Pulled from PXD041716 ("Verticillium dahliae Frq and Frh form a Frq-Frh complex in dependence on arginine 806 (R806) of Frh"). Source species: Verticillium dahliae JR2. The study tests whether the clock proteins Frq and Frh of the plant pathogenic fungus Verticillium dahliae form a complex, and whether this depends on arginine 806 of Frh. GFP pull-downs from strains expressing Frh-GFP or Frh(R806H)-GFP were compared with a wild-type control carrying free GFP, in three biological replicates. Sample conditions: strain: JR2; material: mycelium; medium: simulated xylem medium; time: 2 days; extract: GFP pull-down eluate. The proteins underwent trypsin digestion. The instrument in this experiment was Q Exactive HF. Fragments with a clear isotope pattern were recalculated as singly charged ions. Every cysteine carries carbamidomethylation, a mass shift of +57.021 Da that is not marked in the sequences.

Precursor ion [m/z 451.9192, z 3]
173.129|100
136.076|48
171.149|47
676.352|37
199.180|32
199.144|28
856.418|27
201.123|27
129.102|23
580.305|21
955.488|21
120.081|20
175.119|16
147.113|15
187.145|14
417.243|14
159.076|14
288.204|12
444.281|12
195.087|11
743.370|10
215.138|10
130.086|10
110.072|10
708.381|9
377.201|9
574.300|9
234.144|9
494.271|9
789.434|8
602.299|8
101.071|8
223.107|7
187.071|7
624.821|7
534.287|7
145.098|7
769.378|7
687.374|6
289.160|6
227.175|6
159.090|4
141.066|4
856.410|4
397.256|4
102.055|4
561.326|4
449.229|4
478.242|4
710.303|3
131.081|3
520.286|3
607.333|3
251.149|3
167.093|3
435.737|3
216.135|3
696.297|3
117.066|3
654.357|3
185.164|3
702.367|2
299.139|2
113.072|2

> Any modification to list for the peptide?
No, none.

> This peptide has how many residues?
12 amino acid residues.

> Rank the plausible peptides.
SIVVVSDEQHLK
Chance of being right: 0.99

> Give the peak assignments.
147.113	y1
397.256	y3
654.357	y5
769.378	y6
856.418	y7
955.488	y8
478.242	y8++
201.123	b2
129.102	y1-H2O
130.086	y1-NH3
173.129	a2
101.071	Q immonium
102.055	E immonium
110.072	H immonium

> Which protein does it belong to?
isoleucine--tRNA ligase (BJF96_g9303, A0AA44W9Q7), residues 874 to 885 (other genes whose proteins hold it: 1).

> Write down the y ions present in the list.
y1, y3, y5, y6, y7 and y8.